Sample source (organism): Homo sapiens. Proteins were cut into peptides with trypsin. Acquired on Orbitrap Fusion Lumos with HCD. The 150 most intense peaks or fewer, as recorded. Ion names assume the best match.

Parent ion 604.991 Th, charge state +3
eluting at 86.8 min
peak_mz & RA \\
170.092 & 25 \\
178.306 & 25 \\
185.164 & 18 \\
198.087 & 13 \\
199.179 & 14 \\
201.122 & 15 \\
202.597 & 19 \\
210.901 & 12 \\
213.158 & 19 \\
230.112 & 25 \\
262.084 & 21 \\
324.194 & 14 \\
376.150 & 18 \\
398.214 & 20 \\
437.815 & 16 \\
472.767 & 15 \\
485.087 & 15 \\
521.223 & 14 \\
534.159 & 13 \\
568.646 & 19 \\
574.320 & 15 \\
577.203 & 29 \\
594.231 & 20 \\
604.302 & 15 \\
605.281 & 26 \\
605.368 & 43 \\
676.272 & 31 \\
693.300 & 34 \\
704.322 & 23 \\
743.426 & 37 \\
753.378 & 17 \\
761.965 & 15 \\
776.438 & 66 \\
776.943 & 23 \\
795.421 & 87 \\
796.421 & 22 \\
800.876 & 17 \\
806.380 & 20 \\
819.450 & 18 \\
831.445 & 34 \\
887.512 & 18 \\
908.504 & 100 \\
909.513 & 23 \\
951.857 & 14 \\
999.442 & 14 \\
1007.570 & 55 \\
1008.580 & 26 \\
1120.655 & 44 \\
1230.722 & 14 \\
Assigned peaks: 908.504 [y7] | 795.421 [y6] | 776.438 [y14++] | 1007.570 [y8] | 1120.655 [y9] | 693.300 [b7] | 1008.580 [y8 M+1] | 776.943 [y14++ M+1] | 909.513 [y7 M+1] | 796.421 [y6 M+1] | 262.084 [b2] | 398.214 [y6++] | 806.380 [b8] | 594.231 [b6] | 213.158 [int VL] | 185.164 [int VL-CO] | 521.223 [int LYDE] | 198.087 [b2-CH4SO]
Putative IDs:
- [+57.0215]-GM[+15.9949]GGAFVLVLYDEIKK: 0.25
- [+57.0215]-GM[+15.9949]GGAFVLVLYDELKK: 0.10
- another sequence or form: 0.65
Mass alone cannot separate the I and L versions.
Precursor neutral mass: 1811.951 Da